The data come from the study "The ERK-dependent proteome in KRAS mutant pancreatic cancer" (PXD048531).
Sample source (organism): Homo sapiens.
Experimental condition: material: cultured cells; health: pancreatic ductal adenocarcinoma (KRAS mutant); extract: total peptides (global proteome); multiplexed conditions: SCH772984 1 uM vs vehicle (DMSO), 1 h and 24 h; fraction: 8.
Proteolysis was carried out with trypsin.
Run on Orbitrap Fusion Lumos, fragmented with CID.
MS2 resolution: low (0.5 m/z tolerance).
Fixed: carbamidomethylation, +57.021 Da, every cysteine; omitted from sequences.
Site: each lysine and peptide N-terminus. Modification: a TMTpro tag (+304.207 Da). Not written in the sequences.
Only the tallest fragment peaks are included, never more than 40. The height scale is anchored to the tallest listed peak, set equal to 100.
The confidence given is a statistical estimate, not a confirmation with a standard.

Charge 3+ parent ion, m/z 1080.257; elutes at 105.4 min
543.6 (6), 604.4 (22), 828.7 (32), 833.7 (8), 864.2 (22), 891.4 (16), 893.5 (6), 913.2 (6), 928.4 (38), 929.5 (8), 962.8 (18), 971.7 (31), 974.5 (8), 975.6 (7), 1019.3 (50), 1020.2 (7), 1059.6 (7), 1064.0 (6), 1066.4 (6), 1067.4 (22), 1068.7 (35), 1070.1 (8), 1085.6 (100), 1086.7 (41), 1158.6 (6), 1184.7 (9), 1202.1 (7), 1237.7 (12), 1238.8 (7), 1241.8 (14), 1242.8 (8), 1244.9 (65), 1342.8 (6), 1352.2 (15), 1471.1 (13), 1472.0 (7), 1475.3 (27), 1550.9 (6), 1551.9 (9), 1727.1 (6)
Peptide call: EVAPQVSLLTQGGAAQSLVPPGASLATESR (90%)
Mods: only the fixed ones
Elemental formula: C134[13C]7H237N37[15N]2O47
Theoretical neutral mass: 3237.7530 Da
Intensity explained: 64%
From protein: A-kinase anchor protein 13 (AKAP13, Q12802)
Protein positions: 1000-1029
Taxon: Homo sapiens
Residues the ladder does not order: E1-A3, P4-L9, G12-A15, Q16-S17, G22-R30
What each peak is: 1085.6 = y11 | 1019.3 = b18-18(2+) | 1086.7 = y11 iso1 | 928.4 = b16(2+) or b6 | 1068.7 = b19-18(2+) | 971.7 = b17(2+) | 1067.4 = y11-18 | 864.2 = b15(2+) | 604.4 = b3 | 962.8 = b17-18(2+) | 891.4 = y9 | 1241.8 = b9 | 1471.1 = b11 | 1184.7 = y12 | 1242.8 = b9 iso1 | 1472.0 = b11 iso1 | 1727.1 = b15 | 1342.8 = b10 | 543.6 = y11(2+)